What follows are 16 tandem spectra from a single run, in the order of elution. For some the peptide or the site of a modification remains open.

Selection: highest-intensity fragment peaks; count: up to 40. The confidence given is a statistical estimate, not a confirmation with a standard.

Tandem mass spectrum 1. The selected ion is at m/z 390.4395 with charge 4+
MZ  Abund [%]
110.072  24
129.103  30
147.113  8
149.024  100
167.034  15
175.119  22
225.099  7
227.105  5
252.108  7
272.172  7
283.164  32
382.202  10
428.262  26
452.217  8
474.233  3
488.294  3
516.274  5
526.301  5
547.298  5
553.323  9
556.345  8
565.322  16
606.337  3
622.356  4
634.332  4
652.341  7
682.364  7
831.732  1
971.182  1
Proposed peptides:
1. HNFEKEQRGEER	0.90
Stretches of unproven order: H1-N2, F3-E4, E6-E11
What each peak is: 110.072 [Imm-H] | 175.119 [y1] | 252.108 [b2] | 452.217 [y7++] | 516.274 [y8++]

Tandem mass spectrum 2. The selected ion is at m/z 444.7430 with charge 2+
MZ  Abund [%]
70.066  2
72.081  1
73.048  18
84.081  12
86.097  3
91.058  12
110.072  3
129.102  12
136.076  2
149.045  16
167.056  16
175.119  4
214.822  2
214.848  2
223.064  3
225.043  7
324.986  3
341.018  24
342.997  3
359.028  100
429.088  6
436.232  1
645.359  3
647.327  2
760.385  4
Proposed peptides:
1. KDLEVER	0.85
Stretches of unproven order: L3-E6
What each peak is: 72.081 [Imm-V] | 84.081 [Imm-K-NH3] | 86.097 [Imm-L/I] | 175.119 [y1] | 436.232 [prec-NH3++] | 645.359 [y5] | 760.385 [y6]

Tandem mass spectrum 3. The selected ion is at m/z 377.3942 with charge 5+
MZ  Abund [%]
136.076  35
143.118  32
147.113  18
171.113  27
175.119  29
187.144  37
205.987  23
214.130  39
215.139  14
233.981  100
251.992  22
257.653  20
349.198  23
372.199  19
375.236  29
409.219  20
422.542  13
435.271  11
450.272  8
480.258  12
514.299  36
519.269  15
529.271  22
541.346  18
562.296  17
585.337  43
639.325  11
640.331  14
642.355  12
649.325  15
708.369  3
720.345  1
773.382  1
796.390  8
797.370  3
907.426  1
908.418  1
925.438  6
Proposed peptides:
1. TNRFVPDKEFSGSDRK	0.99
Stretches of unproven order: T1-R3, P6-K8, G12-R15
What each peak is: 147.113 [y1] | 349.198 [b6-H2O++] | 372.199 [b3] | 422.542 [y11+++] | 519.269 [b4] | 562.296 [y5] | 649.325 [y6] | 796.390 [y7] | 907.426 [y8-H2O] | 908.418 [y8-NH3] | 925.438 [y8]

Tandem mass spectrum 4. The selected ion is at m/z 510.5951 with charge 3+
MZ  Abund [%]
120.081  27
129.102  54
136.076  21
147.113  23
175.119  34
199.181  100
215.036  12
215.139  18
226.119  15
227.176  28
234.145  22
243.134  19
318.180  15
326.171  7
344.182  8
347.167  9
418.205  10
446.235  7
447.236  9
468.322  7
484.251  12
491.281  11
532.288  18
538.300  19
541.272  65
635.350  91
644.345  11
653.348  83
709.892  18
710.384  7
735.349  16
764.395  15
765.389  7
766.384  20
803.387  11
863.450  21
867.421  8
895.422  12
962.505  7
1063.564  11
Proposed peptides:
1. REPTGPQEPSYLR	0.99
Stretches of unproven order: R1-T4, P6-Q7, S10-L12
What each peak is: 136.076 [Imm-Y] | 175.119 [y1] | 318.180 [y5++] | 484.251 [b4] | 538.300 [y4] | 541.272 [b5] | 635.350 [y5] | 764.395 [y6] | 765.389 [prec++] | 766.384 [b7] | 895.422 [b8]

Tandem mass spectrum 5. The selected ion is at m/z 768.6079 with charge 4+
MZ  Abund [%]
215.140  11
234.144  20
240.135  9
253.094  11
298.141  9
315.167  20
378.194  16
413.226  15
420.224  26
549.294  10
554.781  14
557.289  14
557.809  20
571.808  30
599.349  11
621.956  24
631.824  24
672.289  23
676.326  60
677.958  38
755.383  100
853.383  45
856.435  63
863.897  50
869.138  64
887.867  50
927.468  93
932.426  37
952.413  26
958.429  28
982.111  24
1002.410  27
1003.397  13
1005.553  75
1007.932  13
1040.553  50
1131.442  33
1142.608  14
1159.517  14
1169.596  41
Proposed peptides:
1. KADGEQDEEEKDDGEVKEIATPTHWSK	0.90
Stretches of unproven order: K1-D3, G4-E9, K11-V16, P22-T23, S26-K27
What each peak is: 234.144 [y2] | 298.141 [b3-NH3] | 315.167 [b3] | 378.194 [y6++] | 420.224 [y3] | 557.289 [y4] | 677.958 [b18+++] | 755.383 [y6] | 856.435 [y7] | 887.867 [b16++] | 927.468 [y8] | 1002.410 [b9] | 1007.932 [b18-NH3++] | 1040.553 [y9] | 1131.442 [b10] | 1169.596 [y10]

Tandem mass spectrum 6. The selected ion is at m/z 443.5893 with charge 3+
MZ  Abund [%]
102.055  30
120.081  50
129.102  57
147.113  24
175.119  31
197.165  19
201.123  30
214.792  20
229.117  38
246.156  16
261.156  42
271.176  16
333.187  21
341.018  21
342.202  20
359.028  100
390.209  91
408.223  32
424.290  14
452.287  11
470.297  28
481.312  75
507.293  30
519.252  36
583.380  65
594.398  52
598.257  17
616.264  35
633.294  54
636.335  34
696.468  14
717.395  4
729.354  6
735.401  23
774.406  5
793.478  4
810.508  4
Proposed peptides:
1. KLLDLLNEGSAR	0.99
Stretches of unproven order: K1-D4
What each peak is: 102.055 [Imm-E] | 175.119 [y1] | 246.156 [y2] | 333.187 [y3] | 342.202 [int(LLD)] | 390.209 [y4] | 452.287 [b4-H2O] | 470.297 [b4] | 519.252 [y5] | 583.380 [b5] | 616.264 [y6-NH3] | 633.294 [y6] | 696.468 [b6] | 729.354 [y7-NH3] | 793.478 [b7-NH3] | 810.508 [b7]
Looks chimeric with: KAAPLIVEVFNK (3+), giving 147.113 [y1] | 261.156 [y2] | 271.176 [b3] | 408.223 [y3] | 481.312 [b5] | 507.293 [y4] | 594.398 [b6] | 636.335 [y5] | 735.401 [y6]

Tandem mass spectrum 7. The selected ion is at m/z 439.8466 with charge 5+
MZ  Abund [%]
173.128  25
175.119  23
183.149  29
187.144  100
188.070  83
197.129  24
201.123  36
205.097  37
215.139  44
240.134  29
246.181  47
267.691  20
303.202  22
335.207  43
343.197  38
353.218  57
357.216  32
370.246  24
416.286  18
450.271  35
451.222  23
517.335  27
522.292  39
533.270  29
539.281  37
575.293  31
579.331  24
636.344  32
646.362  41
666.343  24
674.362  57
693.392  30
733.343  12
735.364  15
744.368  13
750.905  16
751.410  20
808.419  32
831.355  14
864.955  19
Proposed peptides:
1. QKLPLDDLDREDEVRLLK	0.90
Stretches of unproven order: Q1-L3, L8-D9, R10-R15, L16-K18
What each peak is: 187.144 [y3++] | 240.134 [b2-NH3] | 353.218 [b3-NH3] | 370.246 [b3] | 450.271 [b4-NH3] | 539.281 [y13+++] | 579.331 [y9++] | 693.392 [y11++] | 750.905 [y12++] | 751.410 [y12++ iso1] | 808.419 [y13++] | 864.955 [y14++]

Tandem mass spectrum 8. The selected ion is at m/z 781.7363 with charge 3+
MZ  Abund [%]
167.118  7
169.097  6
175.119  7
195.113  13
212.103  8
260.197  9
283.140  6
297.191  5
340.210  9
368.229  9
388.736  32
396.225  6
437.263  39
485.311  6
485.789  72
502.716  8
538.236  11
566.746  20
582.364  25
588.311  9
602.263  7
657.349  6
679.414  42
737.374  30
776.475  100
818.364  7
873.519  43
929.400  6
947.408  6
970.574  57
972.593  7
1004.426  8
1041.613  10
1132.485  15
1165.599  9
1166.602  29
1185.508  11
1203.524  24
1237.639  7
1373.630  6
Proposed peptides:
1. SSGGSGSGGLAEGAGAVAPPPPPPQIK	0.99
Stretches of unproven order: S1-A11, A14-G15, P24-Q25, I26-K27
What each peak is: 167.118 [int(PP-CO)] | 169.097 [int(AP)] | 195.113 [int(PP)] | 260.197 [y2] | 340.210 [y6++] | 388.736 [y7++] | 437.263 [y8++] | 485.311 [y4] | 485.789 [y9++] | 582.364 [y5] | 679.414 [y6] | 776.475 [y7] | 818.364 [b11] | 873.519 [y8] | 929.400 [b12-H2O] | 947.408 [b12] | 970.574 [y9] | 1004.426 [b13] | 1041.613 [y10] | 1132.485 [b15] | 1185.508 [b16-H2O] | 1203.524 [b16] | 1373.630 [b18]

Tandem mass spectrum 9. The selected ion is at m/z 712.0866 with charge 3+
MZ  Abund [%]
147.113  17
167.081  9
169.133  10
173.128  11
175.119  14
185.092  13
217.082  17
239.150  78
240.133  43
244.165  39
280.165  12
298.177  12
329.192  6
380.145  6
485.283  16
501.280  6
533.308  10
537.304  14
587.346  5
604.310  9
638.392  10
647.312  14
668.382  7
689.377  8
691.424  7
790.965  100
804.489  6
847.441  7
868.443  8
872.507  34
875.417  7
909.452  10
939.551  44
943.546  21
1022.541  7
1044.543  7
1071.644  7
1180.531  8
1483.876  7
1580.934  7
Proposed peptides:
1. QKPSIPPTLTKAPSLTDLVK	0.90
Stretches of unproven order: Q1-K2, P3-I5, P7-T10, P13-V19
What each peak is: 147.113 [y1] | 167.081 [int(PS-H2O)] | 185.092 [int(PS)] | 217.082 [int(TD)] | 239.150 [b2-H2O] | 240.133 [b2-NH3] | 280.165 [int(PSI-H2O)] | 298.177 [int(PSI)] | 537.304 [b5-NH3] | 790.965 [y15++] | 872.507 [y8] | 939.551 [y18++] | 943.546 [y9] | 1071.644 [y10] | 1483.876 [y14] | 1580.934 [y15]

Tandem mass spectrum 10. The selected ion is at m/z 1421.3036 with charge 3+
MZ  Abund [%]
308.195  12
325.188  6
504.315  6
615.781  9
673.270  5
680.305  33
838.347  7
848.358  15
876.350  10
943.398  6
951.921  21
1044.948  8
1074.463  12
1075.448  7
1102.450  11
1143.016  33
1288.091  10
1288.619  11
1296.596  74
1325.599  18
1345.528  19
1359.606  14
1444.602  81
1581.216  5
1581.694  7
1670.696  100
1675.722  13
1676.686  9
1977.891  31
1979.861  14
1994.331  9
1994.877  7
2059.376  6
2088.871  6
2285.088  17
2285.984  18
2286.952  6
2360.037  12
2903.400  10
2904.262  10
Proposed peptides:
1. (+42.01)-MDTSENRPENEVPEPPLPVADQVSNDERPEGGAEEEEK	0.90
Stretches of unproven order: M1-R7, P8-E9, N10-E11, P13-E14, P15-L17, P18-V19, A20-D21, Q22-V23, S24-D26, P29-E30, G31-K38
What each peak is: 308.195 [int(PPL)] | 504.315 [int(PPLPV)] | 615.781 [y11++] | 673.270 [b11++] | 680.305 [y12++] | 838.347 [y15++] | 848.358 [y8] | 876.350 [b7] | 943.398 [y17-NH3++] | 951.921 [y17++] | 1044.948 [y19++] | 1074.463 [y10] | 1102.450 [b9] | 1143.016 [y21++] | 1288.091 [y24-NH3++] | 1296.596 [y24++] | 1345.528 [b11] | 1359.606 [y12] | 1444.602 [b12] | 1670.696 [b14] | 1675.722 [y15] | 1977.891 [b17] | 2088.871 [y19] | 2360.037 [b21]

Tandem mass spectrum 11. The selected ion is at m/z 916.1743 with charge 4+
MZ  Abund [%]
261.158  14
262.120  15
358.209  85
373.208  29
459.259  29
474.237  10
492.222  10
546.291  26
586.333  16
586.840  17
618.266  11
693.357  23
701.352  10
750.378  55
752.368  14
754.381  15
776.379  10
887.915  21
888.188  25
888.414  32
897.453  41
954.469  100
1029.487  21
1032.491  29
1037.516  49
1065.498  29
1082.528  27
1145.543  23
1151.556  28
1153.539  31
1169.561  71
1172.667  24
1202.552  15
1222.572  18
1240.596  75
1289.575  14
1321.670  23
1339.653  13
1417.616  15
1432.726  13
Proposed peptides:
1. TFGGFGSSSFGEQKPAGTFSSGGGSVASQGFGFSTPNK	0.90
Stretches of unproven order: T1-G6, S7-K14, P15-S25, N37-K38
What each peak is: 261.158 [y2] | 262.120 [int(FGG)] | 358.209 [y3] | 459.259 [y4] | 474.237 [int(PAGTF)] | 492.222 [b5-H2O] | 546.291 [y5] | 693.357 [y6] | 750.378 [y7] | 897.453 [y8] | 954.469 [y9] | 1032.491 [y32+++] | 1065.498 [y10-NH3] | 1082.528 [y10] | 1151.556 [y11-H2O] | 1169.561 [y11] | 1202.552 [b26-H2O++] | 1222.572 [y12-H2O] | 1240.596 [y12] | 1321.670 [y13-H2O] | 1339.653 [y13] | 1417.616 [b14]

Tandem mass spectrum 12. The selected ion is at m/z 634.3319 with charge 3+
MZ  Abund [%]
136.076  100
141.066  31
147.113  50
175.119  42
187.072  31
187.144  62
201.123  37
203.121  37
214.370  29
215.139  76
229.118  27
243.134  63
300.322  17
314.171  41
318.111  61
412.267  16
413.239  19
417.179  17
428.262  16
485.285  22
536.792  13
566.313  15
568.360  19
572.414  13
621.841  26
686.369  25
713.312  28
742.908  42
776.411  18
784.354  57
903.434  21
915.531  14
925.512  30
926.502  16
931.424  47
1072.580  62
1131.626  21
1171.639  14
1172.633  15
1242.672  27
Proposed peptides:
1. ADMVIEAVFEDLGVKHK	0.99
Stretches of unproven order: A1-D2, E10-L12, G13-V14, K15-H16
What each peak is: 147.113 [y1] | 187.072 [b2] | 314.171 [int(IEA)] | 318.111 [b3] | 412.267 [y3] | 413.239 [int(VIEA)] | 417.179 [b4] | 536.792 [y9++] | 568.360 [y5] | 621.841 [y11++] | 686.369 [y12++] | 742.908 [y13++] | 925.512 [y8] | 1072.580 [y9] | 1171.639 [y10] | 1172.633 [y10 iso1] | 1242.672 [y11]

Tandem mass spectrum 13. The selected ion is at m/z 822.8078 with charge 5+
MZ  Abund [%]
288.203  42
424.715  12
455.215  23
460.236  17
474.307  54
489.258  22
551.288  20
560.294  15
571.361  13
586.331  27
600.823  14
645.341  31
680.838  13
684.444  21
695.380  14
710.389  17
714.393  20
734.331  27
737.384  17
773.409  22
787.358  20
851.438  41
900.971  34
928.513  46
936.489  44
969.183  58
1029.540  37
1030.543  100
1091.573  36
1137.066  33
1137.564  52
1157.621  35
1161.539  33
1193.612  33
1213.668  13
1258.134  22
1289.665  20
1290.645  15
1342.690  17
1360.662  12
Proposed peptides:
1. KVFVPIEDYFNNEELDSEDSKLRFETYSLLWQR	0.90
Stretches of unproven order: K1-V4, E7-D8, F10-E13, D16-R23, F24-L30, W31-R33
What each peak is: 455.215 [int(PIED)] | 474.307 [b4] | 489.258 [y3] | 571.361 [b5] | 684.444 [b6] | 928.513 [b8] | 1091.573 [b9] | 1137.066 [y18++] | 1137.564 [y18++ iso1] | 1193.612 [y19++] | 1258.134 [y20++] | 1342.690 [y10]

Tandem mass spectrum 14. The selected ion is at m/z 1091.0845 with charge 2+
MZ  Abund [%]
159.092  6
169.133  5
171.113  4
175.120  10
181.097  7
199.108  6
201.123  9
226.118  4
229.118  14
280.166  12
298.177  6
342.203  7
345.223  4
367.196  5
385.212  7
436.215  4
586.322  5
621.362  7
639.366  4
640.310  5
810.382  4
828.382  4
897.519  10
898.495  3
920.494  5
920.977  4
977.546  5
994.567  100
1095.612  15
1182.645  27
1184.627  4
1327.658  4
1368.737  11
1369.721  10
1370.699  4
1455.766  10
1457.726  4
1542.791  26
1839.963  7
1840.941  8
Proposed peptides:
1. DLLPTVSSWSTPPPSSLAGLR	0.99
Stretches of unproven order: D1-L2, P4-V6, P13-A18, G19-L20
What each peak is: 159.092 [Imm-W] | 171.113 [int(GL)] | 175.120 [y1] | 181.097 [int(PT-H2O)] | 199.108 [int(PT)] | 201.123 [a2] | 229.118 [b2] | 280.166 [int(PTV-H2O)] | 298.177 [int(PTV)] | 342.203 [b3] | 345.223 [y3] | 621.362 [b6-H2O] | 639.366 [b6] | 897.519 [y9] | 920.494 [y18++] | 977.546 [y10-NH3] | 994.567 [y10] | 1095.612 [y11] | 1182.645 [y12] | 1368.737 [y13] | 1455.766 [y14] | 1542.791 [y15] | 1839.963 [y18]

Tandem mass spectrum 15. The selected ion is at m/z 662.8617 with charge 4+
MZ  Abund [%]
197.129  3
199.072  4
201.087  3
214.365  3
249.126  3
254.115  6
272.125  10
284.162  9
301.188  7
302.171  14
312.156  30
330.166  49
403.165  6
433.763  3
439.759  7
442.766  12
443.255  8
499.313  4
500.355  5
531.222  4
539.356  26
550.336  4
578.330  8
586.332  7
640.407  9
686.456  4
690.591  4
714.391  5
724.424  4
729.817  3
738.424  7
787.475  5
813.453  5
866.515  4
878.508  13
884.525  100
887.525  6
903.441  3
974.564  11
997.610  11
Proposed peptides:
1. (+42.01)-ASAMAGAGPAPGLPVAGGPVVPGPGVGIPGK	0.60
What each peak is: 201.087 [b2] | 254.115 [b3-H2O] | 272.125 [b3] | 284.162 [y3-NH3] | 301.188 [y3] | 403.165 [b4] | 439.759 [y10++] | 531.222 [b6] | 878.508 [y10]

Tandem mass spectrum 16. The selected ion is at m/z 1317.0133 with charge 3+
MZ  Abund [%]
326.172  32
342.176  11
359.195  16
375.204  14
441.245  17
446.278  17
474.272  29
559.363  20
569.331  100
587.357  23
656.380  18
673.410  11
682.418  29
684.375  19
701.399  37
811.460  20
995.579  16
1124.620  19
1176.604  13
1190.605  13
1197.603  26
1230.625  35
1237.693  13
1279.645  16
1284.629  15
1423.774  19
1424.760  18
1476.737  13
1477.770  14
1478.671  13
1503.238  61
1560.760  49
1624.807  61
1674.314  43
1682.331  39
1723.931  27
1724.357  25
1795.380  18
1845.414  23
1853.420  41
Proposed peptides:
1. IFVGGLNPEATEEKIREYFGQFGEIEAIELPIDPK	0.90
Stretches of unproven order: I1-G5, P8-F22, G23-E24, A27-I28, P31-I32, P34-K35
What each peak is: 326.172 [int(PID)] | 342.176 [int(GGLN)] | 359.195 [y3] | 446.278 [a5] | 474.272 [b5] | 559.363 [a6] | 569.331 [y5] | 587.357 [b6] | 682.418 [y6] | 684.375 [b7-NH3] | 701.399 [b7] | 811.460 [y7] | 995.579 [y9] | 1124.620 [y10] | 1237.693 [y11] | 1423.774 [y13] | 1624.807 [y28++] | 1682.331 [b30-NH3++] | 1853.420 [b33++]

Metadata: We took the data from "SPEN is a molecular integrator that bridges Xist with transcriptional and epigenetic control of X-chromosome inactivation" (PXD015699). Species of origin: Mus musculus. Sample conditions: material: nuclear extract; extract: GFP-trap immunoprecipitate. Digestion enzyme: trypsin. Acquisition details: instrument Q Exactive HF-X, fragmentation HCD.